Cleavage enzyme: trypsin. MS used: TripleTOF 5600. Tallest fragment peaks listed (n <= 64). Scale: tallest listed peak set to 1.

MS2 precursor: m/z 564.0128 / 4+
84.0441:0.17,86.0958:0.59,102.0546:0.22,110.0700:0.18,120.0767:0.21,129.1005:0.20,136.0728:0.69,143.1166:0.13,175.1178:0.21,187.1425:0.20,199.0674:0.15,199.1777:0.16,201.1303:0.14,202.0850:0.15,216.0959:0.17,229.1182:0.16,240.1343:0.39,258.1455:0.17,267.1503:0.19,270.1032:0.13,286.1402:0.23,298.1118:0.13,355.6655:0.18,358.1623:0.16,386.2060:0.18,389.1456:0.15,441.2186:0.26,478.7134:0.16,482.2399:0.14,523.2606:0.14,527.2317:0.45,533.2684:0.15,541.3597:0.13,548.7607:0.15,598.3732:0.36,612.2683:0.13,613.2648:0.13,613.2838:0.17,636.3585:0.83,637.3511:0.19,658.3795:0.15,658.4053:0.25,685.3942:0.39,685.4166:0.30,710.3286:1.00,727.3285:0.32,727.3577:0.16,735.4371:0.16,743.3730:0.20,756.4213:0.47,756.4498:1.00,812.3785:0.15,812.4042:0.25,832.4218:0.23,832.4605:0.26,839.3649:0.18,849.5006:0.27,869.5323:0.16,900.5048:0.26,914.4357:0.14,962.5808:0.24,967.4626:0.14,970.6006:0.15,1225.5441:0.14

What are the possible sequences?
EGESNLGLDLEEKEPGDHER
Conf.: high, 99%
Also possible: none in contention

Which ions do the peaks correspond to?
imm E-H2O (84.0441) | imm L/I (86.0958) | a1+ (102.0546) | imm H (110.0700) | y1+ (175.1178) | int. GLD (286.1402) | y6++ (355.6655) | int. DLE (358.1623) | y3+ (441.2186) | y9++ (548.7607) | b6-H2O+ (612.2683) | y5+ (613.2648) | y10++ (613.2838) | y6+ (710.3286) | y12++ (727.3285) | y14++ (812.3785) | y7+ (839.3649) | y8+ (967.4626) | y10+ (1225.5441)

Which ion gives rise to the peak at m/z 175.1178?
m/z 175.1178, ion y1+, the last residue (R), charge 1+.

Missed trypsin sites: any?
Cleavage was missed after K13, for a total of 1.

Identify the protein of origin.
Small integral membrane protein 24 (SMIM24, O75264), residues 105 to 124.

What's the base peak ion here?
The signal at m/z 710.3286 corresponds to y6+, namely the last 6 residues (PGDHER), charge 1+.